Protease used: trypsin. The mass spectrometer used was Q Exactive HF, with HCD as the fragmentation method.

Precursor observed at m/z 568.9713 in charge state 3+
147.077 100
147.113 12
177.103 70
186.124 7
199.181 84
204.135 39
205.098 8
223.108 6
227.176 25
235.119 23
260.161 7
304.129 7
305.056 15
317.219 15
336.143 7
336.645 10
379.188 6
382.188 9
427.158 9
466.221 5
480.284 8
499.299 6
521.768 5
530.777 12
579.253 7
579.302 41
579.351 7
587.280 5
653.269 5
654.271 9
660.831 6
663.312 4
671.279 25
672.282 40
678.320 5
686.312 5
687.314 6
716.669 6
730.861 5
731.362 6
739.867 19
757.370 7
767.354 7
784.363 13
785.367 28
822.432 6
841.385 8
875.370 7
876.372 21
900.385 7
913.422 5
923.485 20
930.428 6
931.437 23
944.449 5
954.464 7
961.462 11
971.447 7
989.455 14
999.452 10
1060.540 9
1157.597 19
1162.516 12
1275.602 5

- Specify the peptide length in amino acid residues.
  15 residues in total.

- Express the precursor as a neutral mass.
  1703.892 Da, obtained as 3 × (m/z − 1.00728).

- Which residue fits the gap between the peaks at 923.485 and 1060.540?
  The match is histidine (H): gap 137.055, residue mass 137.059.

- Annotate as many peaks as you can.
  [(147.113, "y1 +K"), (204.135, "y2 +G"), (317.219, "y3 +I"), (480.284, "y4 +Y"), (579.351, "y5 +V"), (822.432, "y7 +QD"), (923.485, "y8 +T"), (1060.540, "y9 +H"), (530.777, "y9++"), (1157.597, "y10 +P"), (579.302, "y10++"), (660.831, "y11++ +Y"), (739.867, "y13++ +AS"), (227.176, "b2 +LL"), (186.124, "y2-H2O"), (521.768, "y9-H2O++"), (730.861, "y13-H2O++"), (199.181, "a2"), (579.253, "int PHTQD"), (678.320, "int PHTQDV"), (731.362, "y13-H2O++ isotope")]

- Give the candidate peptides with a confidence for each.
  LLASYPHTQDVYIGK (high)

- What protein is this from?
  Beta-1,3-N-acetylglucosaminyltransferase lunatic fringe (Lfng, O09010), residues 212 to 226.

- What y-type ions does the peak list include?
  y1, y2, y3, y4, y5, y7, y8, y9, y10, y11 and y13.

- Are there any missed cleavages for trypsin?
  No missed cleavages.